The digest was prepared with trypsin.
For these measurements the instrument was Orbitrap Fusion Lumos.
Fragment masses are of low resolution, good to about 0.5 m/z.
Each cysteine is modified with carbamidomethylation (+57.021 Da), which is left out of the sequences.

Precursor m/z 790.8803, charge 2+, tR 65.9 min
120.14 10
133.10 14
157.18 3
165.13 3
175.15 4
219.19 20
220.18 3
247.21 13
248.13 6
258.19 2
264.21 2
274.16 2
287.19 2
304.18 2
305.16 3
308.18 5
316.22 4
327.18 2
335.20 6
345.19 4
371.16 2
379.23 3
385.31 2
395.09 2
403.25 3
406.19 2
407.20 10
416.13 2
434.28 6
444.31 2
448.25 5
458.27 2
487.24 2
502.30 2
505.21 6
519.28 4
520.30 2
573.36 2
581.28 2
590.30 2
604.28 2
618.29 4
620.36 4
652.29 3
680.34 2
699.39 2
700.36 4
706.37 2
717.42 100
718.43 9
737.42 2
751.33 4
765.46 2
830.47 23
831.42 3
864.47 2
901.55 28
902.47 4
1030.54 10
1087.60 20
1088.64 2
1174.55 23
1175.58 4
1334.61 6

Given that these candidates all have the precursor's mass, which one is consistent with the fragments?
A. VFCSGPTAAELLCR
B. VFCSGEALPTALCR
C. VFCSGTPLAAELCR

It is B, VFCSGEALPTALCR. Tally of matched b and y ions: 9 for A, 18 for B and 10 for C.

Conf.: very strong, 99%
Interpreted peaks: 717.42 is y6, 901.55 is y8, 1174.55 is y11, 830.47 is y7, 219.19 is a2, 1087.60 is y10, 247.21 is b2, 120.14 is imm. F, 407.20 is b3, 1030.54 is y9, 718.43 is y6 isotope, 1334.61 is y12, 335.20 is y2, 448.25 is y3, 175.15 is y1, 902.47 is y8 isotope, 700.36 is y6-NH3, 751.33 is b7, 519.28 is y4, 620.36 is y5, 1175.58 is y11 isotope, 652.29 is a6, 831.42 is y7 isotope, 157.18 is y1-H2O, 379.23 is a3, 680.34 is b6, 1088.64 is y10 isotope, 864.47 is b8, 520.30 is y4 isotope